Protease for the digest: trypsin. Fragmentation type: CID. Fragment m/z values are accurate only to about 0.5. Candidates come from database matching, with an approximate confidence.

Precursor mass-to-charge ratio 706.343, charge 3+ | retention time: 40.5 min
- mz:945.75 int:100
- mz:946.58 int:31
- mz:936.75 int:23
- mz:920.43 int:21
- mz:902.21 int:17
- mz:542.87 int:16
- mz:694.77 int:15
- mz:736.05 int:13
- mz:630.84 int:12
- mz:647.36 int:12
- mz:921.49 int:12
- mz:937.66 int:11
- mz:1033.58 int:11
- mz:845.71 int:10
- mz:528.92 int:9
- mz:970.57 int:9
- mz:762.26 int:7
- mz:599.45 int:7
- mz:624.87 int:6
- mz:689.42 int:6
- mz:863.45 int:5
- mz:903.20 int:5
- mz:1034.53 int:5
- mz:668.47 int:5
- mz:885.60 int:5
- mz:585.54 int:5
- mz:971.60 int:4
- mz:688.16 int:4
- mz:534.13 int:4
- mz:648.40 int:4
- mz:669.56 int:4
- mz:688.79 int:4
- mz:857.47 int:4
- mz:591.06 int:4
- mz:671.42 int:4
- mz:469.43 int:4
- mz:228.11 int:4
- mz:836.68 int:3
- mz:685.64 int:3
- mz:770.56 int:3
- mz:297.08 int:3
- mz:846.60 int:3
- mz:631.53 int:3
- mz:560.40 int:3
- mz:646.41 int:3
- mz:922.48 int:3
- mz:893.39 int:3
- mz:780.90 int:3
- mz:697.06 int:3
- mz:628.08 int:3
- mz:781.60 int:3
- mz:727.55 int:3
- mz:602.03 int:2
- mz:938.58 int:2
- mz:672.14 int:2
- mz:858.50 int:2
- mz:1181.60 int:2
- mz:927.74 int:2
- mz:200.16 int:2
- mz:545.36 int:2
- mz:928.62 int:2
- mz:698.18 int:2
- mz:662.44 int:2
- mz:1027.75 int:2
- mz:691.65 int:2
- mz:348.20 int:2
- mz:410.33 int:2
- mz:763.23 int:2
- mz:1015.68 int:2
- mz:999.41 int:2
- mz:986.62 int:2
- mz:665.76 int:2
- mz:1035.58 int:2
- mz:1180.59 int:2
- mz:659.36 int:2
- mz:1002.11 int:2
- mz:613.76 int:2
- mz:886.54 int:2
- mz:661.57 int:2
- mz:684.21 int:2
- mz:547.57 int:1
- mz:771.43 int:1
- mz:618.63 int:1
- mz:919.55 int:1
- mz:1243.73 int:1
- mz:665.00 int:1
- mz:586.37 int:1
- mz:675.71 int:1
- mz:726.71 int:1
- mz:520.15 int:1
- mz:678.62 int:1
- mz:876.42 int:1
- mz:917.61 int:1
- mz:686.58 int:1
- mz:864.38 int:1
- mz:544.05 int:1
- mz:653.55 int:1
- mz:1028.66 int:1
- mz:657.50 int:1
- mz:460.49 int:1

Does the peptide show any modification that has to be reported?
The answer is no.

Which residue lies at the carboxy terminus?
K, lysine.

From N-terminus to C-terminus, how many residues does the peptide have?
19 residues in total.

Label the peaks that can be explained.
y5 at 560.40 | y6 +S at 647.36 | y8 +TD at 863.45 | y9 +G at 920.43 | y10 +I at 1033.58 | y14++ at 780.90 | y15++ +E at 845.71 | y16++ +I at 902.21 | y17++ +S at 945.75 | y17+++ at 630.84 | b2 +NI at 228.11 | b8++ at 469.43 | b9++ +F at 542.87 | b10++ +I at 599.45 | b11++ +G at 628.08 | b13++ +TD at 736.05 | b16++ +SPD at 885.60 | y17-H2O++ at 936.75 | y6 isotope at 648.40 | y8 isotope at 864.38 | y9 isotope at 921.49 | y10 isotope at 1034.53

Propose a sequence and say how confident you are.
NISIEKDHFIGTDSPDNSK
Posterior probability: 0.99

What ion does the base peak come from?
m/z 945.75 is labelled y17++, which refers to the last 17 residues (SIEKDHFIGTDSPDNSK), charge 2+.